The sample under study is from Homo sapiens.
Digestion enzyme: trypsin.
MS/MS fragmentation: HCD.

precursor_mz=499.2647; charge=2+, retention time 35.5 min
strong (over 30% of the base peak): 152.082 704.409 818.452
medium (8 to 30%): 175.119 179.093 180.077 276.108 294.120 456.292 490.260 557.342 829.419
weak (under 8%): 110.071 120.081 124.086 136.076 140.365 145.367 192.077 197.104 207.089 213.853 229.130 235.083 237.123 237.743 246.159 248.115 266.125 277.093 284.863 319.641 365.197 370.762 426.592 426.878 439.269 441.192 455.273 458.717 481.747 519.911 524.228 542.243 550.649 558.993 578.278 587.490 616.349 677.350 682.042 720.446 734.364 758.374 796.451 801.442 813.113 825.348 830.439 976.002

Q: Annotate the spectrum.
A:
- 152.082: a(1)
- 818.452: y(7)
- 704.409: y(6)
- 294.120: b(2)
- 490.260: parent-H2O^2
- 456.292: y(4)
- 557.342: y(5)
- 175.119: y(1)
- 180.077: b(1)
- 276.108: b(2)-H2O
- 439.269: y(4)-NH3
- 110.071: imm(H)
- 266.125: a(2)
- 441.192: b(3)
- 542.243: b(4)
- 524.228: b(4)-H2O
- 277.093: b(2)-NH3
- 229.130: y(2)-NH3
- 246.159: y(2)
- 734.364: b(6)-H2O
- 120.081: imm(F)

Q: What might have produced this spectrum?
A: [Acetyl]-HNFTPLAR - 99%

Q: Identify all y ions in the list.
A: y1, y2, y4, y5, y6 and y7.

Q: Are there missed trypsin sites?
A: There are none.